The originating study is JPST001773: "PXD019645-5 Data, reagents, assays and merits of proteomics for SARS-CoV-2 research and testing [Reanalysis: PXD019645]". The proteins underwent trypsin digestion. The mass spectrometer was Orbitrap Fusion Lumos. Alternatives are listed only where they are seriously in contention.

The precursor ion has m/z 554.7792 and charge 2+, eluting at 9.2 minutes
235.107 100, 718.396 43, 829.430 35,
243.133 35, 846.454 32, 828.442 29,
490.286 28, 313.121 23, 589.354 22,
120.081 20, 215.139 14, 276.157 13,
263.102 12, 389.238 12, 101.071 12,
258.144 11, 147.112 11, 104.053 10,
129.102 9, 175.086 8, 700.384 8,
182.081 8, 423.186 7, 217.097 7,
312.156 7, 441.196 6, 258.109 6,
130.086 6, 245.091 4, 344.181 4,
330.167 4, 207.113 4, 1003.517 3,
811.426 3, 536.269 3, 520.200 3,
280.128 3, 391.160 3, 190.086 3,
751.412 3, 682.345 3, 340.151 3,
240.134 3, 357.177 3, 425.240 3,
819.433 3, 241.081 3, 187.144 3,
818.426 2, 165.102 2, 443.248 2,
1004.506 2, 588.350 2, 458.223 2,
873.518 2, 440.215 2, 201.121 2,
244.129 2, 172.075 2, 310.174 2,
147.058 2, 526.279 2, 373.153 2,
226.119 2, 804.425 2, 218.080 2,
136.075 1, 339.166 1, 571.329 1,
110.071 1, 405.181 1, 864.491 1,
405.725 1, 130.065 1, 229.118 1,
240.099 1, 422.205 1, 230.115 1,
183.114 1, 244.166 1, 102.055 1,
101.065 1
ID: DFQEVTLEK (99%)
Mods: none
Formula: C49H77N11O18
Share of listed intensity explained: 77%
Backbone bonds with an ion: 7 of 8
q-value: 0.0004
Observed mass: 1107.544 Da
Ions assigned:
101.07	immonium Q
102.06	immonium E
120.08	immonium F
129.10	y_1-H2O
130.09	y_1-NH3
147.11	y_1
183.11	int. VT-H2O
187.14	int. TL-CO
201.12	int. VT
215.14	int. TL
229.12	int. EV
230.12	int. QE-CO
235.11	a_2
240.10	int. QE-H2O
243.13	int. LE
245.09	b_2-H2O
258.11	int. QE
258.14	y_2-H2O
263.10	b_2
276.16	y_2
312.16	int. EVT-H2O
330.17	int. EVT
339.17	int. QEV-H2O
344.18	int. TLE
357.18	int. QEV
373.15	b_3-H2O
389.24	y_3
391.16	b_3
443.25	int. EVTL
458.22	int. QEVT
490.29	y_4
520.20	b_4
589.35	y_5
700.38	y_6-H2O
718.40	y_6
828.44	y_7-H2O
829.43	y_7-NH3
846.45	y_7